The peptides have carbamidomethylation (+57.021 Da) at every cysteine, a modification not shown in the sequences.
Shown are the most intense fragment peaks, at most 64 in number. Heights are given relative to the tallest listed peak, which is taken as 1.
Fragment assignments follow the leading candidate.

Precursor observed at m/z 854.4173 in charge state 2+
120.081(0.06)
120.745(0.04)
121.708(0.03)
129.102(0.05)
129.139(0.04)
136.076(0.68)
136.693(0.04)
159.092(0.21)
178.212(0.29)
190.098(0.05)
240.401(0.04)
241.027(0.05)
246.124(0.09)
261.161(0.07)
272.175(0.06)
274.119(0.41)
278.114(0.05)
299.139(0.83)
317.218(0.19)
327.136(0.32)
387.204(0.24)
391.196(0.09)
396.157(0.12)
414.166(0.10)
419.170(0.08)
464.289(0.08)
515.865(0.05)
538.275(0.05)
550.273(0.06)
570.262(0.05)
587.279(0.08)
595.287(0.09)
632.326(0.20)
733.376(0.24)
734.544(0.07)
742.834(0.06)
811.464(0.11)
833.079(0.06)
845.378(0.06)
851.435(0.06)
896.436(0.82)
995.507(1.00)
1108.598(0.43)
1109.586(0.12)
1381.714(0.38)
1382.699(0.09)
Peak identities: 995.507 y9; 299.139 a2; 896.436 y8; 136.076 imm Y; 1108.598 y10; 274.119 int(SW); 1381.714 y12; 327.136 b2; 733.376 y7; 387.204 int(SWI); 159.092 imm W; 632.326 y6; 317.218 y3; 396.157 b3-H2O; 414.166 b3; 246.124 int(SW-CO); 129.102 y1-H2O
Candidates, best first:
* YYSWIVYTAEDAVK, 99%
Calculated mass: 1706.8192 Da
Precursor error: +0.5 ppm
Share of listed intensity explained: 75%
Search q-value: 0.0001
Source protein: Uncharacterized protein LOC113496853 (LOC113496853, A0A7E5VUK9)
Residues: 95-108
Order not shown by the fragments: A9-D11, A12-K14

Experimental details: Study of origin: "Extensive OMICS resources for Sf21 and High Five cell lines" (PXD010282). Species listed for the study: Spodoptera frugiperda and Trichoplusia ni. Proteogenomic resource study building genome assemblies and gene predictions for the insect cell lines Sf21 (Spodoptera frugiperda) and High Five (Trichoplusia ni). Deep proteomes of each cell line were acquired to validate predicted genes; there is no experimental treatment. The sample: strain: High Five; material: cells; extract: tryptic peptides, high pH reversed-phase prefractionated; method: MaxQuant Andromeda peak list, HCD FTMS. Proteolysis: trypsin. Fragments with a clear isotope pattern were recalculated as singly charged ions.